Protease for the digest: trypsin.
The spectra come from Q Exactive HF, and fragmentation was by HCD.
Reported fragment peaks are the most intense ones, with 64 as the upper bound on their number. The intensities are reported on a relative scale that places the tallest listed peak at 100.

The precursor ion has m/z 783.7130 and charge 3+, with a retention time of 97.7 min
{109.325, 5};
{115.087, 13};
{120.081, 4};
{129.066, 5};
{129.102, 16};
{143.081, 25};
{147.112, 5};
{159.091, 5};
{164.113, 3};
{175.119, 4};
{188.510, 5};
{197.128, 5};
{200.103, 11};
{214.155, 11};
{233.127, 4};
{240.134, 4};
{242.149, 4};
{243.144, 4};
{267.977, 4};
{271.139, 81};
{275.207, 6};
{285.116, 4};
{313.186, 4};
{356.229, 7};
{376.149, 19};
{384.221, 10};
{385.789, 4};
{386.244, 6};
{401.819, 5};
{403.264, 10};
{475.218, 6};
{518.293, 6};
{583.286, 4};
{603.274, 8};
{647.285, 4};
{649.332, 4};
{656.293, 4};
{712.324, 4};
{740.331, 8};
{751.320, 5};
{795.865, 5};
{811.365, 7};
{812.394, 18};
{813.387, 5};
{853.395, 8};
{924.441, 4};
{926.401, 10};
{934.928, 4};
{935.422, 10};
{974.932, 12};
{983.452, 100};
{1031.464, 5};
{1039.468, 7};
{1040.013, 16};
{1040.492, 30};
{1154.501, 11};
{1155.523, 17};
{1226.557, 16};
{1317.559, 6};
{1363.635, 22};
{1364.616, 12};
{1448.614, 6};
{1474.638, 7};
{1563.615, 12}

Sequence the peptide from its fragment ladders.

A precursor at m/z 783.7130 with charge 3+ means a neutral mass of 2348.117 Da.

y-ion series, C-terminus onward, starting at 19.018 (water plus a proton):
y1 147.112: +128.094 = K
y2 275.207: +128.095 = K
y3 403.264: +128.057 = Q
y4 518.293: +115.029 = D
y5 649.332: +131.039 = M
y6 812.394: +163.062 = Y
y8 1040.492: +228.098 = a gap, perhaps D + L/I, or E + V, or M + P, or N + N
y9 1155.523: +115.031 = D
y10 1226.557: +71.034 = A
y11 1363.635: +137.078 = H
Step from the last y ion to MH+: 985.49 = residues left unassigned

Stepping through the b ions from the N-terminus, beginning from a proton (1.007):
b2 143.081: +142.074 = maybe A + A
b3 271.139: +128.058 = Q
b4 384.221: +113.082 = L/I

The complement of y 1363.635 lies 602.28 from b 384.221: residues left unassigned

Putting the steps together: [gap 142.074]QL[gap 602.28]HAD[gap 228.098]YMDQKK. This is not a full sequence. L = Leu or Ile.

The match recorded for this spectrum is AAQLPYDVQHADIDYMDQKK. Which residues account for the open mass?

142.074 = AA (calculated 142.074)
602.28 = PYDVQ (calculated 602.270)
228.098 = ID (calculated 228.111)
Calculated mass 2348.111 Da; observed 2348.117 Da.

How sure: very strong, 99%
Marked peaks:
983.452 → y16 2+
271.139 → b3
1040.492 → y8
143.081 → b2
1363.635 → y11
376.149 → int PYD
812.394 → y6
1155.523 → y9
1226.557 → y10
129.102 → y1-H2O
115.087 → a2
974.932 → y16-NH3 2+
200.103 → int AQ
214.155 → int QL-CO
403.264 → y3
926.401 → y15-NH3 2+
384.221 → b4
740.331 → int PYDVQH
853.395 → y14 2+
603.274 → int PYDVQ
1474.638 → y12-NH3
356.229 → a4
386.244 → y3-NH3
275.207 → y2
475.218 → int PYDV
518.293 → y4
147.112 → y1
1031.464 → y17-NH3 2+
313.186 → int AQL
649.332 → y5
934.928 → y15 2+
242.149 → int QL
243.144 → a3